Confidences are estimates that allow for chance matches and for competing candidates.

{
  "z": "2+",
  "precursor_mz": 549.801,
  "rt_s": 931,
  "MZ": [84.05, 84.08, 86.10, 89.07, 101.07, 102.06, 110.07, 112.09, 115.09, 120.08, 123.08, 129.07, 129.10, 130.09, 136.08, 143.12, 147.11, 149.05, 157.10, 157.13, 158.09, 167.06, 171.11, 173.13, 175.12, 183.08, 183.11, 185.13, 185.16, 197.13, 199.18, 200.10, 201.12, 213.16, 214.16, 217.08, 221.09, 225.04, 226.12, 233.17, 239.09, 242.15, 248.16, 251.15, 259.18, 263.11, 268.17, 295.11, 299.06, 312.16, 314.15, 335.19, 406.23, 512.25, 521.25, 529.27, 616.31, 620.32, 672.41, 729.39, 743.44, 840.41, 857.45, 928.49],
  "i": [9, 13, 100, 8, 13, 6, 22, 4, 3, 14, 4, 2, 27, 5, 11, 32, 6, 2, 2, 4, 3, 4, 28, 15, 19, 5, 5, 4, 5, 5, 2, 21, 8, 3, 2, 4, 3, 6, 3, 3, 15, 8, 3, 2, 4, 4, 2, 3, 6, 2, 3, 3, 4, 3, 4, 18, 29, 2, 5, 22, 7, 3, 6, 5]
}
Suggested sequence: GLAQLSPQER
Probability correct: 99%
Alternative assignments: none close
Modifications: none; Molecular formula: C46H79N15O16; Matched intensity: 57%; Bonds covered: 6 of 9; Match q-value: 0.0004; Protein: Transcriptional regulatory protein DevR (DosR) (devR, A0A0K2G7Q0); Protein positions: 153-162; Species: Nitrospira moscoviensis; Precursor neutral mass: 1097.587 Da; Stretches of unproven order: G1-L2, P7-E9
Labelled peaks:
84.05	imm E-H2O
86.10	imm L/I
101.07	imm Q
102.06	imm E
112.09	imm R-NH3
143.12	a2
157.13	internal LA-CO
158.09	y1-NH3
171.11	b2
175.12	y1
185.13	internal LA
200.10	internal AQ
214.16	a3
226.12	internal PQ
242.15	b3
512.25	y4-NH3
529.27	y4
616.31	y5
729.39	y6
840.41	y7-NH3
857.45	y7
928.49	y8
Apparently also in the isolation window: ISEFVDASTK/2 at m/z 548.78, with y1 147.11, b2 201.12, y2 248.16, y3 335.19, y4 406.23, y5 521.25, y6 620.32

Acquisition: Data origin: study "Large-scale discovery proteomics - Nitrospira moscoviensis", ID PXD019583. organism=Nitrospira moscoviensis. The sample: strain: M-1; genome: NZ_CP011801.1; material: cells; medium: NOB mineral salts medium with nitrite; setting: membrane bioreactor, steady state; extract: membrane protein fraction (DDM solubilised). Proteolytic enzyme: trypsin. Source instrument: Q Exactive.